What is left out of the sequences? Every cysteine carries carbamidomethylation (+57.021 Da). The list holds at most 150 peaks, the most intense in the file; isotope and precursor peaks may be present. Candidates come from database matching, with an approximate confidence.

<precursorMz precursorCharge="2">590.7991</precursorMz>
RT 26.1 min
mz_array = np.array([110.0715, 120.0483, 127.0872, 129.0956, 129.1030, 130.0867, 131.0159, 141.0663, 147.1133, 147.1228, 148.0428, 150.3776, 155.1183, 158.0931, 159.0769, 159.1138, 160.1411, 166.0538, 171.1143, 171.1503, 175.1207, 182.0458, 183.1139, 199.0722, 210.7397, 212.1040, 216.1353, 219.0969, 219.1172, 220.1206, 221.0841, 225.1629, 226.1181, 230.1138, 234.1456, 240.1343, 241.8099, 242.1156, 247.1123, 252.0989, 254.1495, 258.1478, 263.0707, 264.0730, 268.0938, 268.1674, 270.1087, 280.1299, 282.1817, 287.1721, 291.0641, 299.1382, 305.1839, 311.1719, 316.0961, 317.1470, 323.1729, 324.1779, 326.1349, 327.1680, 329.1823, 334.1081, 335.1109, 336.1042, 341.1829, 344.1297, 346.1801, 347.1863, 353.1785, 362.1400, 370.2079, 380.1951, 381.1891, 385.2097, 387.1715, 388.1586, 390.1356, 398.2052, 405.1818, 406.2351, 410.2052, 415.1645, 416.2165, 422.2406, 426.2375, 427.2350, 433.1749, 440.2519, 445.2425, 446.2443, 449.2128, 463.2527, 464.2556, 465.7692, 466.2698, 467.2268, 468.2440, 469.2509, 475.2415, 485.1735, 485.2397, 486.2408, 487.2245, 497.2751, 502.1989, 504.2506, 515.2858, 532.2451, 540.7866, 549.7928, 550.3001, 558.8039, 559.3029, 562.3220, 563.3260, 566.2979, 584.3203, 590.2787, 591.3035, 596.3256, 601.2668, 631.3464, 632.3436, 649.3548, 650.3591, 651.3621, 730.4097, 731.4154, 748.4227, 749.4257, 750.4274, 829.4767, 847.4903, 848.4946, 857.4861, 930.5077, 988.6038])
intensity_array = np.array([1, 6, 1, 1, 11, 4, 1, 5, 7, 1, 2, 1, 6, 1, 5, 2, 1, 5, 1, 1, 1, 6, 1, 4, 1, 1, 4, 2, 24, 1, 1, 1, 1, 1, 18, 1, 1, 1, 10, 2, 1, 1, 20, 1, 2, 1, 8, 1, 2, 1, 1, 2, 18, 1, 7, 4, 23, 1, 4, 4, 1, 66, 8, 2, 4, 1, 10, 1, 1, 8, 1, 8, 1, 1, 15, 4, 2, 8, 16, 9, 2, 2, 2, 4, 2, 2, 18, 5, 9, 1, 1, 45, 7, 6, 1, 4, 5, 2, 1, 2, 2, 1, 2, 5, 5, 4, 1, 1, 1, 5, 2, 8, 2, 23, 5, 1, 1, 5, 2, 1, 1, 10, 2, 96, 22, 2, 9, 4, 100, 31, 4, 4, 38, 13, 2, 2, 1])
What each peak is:
147.1133 → y1
234.1456 → y2
305.1839 → y3
406.2351 → y4
463.2527 → y5
562.3220 → y6
649.3548 → y7
748.4227 → y8
847.4903 → y9
334.1081 → b3
433.1749 → b4
532.2451 → b5
129.1030 → y1-H2O
130.0867 → y1-NH3
216.1353 → y2-H2O
287.1721 → y3-H2O
445.2425 → y5-H2O
631.3464 → y7-H2O
730.4097 → y8-H2O
829.4767 → y9-H2O
270.1087 → b3-CH4SO
316.0961 → b3-H2O
415.1645 → b4-H2O
468.2440 → b5-CH4SO
601.2668 → b6-H2O
159.0769 → a2
405.1818 → a4
504.2506 → a5
558.8039 → prec-CH4SO 2+
212.1040 → int GTA-H2O
219.1172 → int M[+15.9949]V-CO
230.1138 → int GTA
240.1343 → int VGT-H2O
247.1123 → int M[+15.9949]V
258.1478 → int VGT
263.0707 → int DM[+15.9949]
317.1470 → int GTAS
329.1823 → int VGTA
346.1801 → int M[+15.9949]VV
362.1400 → int DM[+15.9949]V
220.1206 → int M[+15.9949]V-CO iso1
264.0730 → int DM[+15.9949] iso1
335.1109 → b3 iso1
347.1863 → int M[+15.9949]VV iso1
446.2443 → y5-H2O iso1
464.2556 → y5 iso1
469.2509 → b5-CH4SO iso1
559.3029 → prec-CH4SO 2+ iso1
563.3260 → y6 iso1
650.3591 → y7 iso1
651.3621 → y7 iso2
731.4154 → y8-H2O iso1
749.4257 → y8 iso1
750.4274 → y8 iso2
848.4946 → y9 iso1
Rank 1: ADM[+15.9949]VVSVGTASK, 99%
PTMs: oxidation on M3
Molecular formula: C48H85N13O19S
Calculated mass: 1179.5805 Da
Mass error: +2.6 ppm
Matched intensity: 77%
Cleavages seen: 9 of 11
Source protein: Protein-arginine deiminase type-1 (PADI1, Q9ULC6)
Protein's organism: Homo sapiens
Neutral mass: 1179.584 Da

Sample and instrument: The sample comes from Homo sapiens. Which fragmentation method? HCD.